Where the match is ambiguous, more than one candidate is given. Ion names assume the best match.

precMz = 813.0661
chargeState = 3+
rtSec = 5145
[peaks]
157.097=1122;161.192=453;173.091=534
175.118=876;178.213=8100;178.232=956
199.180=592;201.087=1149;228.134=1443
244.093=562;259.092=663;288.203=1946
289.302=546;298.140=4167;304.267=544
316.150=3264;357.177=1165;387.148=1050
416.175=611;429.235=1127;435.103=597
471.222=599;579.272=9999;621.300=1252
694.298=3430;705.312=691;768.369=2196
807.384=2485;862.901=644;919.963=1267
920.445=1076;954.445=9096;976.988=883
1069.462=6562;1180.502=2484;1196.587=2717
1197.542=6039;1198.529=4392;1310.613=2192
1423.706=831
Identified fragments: 579.272 = y4, 954.445 = y7, 694.298 = y5, 1196.587 = y8, 807.384 = y6, 228.134 = b3, 919.963 = y14^2+, 357.177 = b4, 157.097 = b2, 387.148 = internal GAEE, 175.118 = y1, 1423.706 = y10, 416.175 = internal TADQ, 471.222 = internal DQNL
Possible identities:
  VGAEELTADQNLK[GG]FIDPFC[Carbamidomethyl]R, firm, 99%
Mods: a diglycine remnant of ubiquitin on K13 and carbamidomethylation on C19
Formula: C106H165N29O35S
Monoisotopic mass: 2436.1744 Da
Mass error: +0.9 ppm
Bond coverage: 11 of 19
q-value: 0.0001
From protein: Ribosomal RNA processing protein 1 homolog A (RRP1, P56182)
Taxon: Homo sapiens
Precursor neutral mass: 2436.176 Da
Residues whose order the peaks leave open: V1-G2, E5-L6, T7-Q10, N11-L12, P17-C19

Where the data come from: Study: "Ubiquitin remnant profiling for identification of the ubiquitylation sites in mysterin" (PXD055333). The sample is from Homo sapiens. Experimental condition: strain: HEK293T; material: cells; genotype: mysterin RING finger and RZ finger mutant (H4014N/H4509A) overexpression; extract: K-ε-GG ubiquitin remnant peptide enrichment. Enzymatic digestion was performed using trypsin. Instrument: Orbitrap Fusion Lumos; fragmentation: HCD.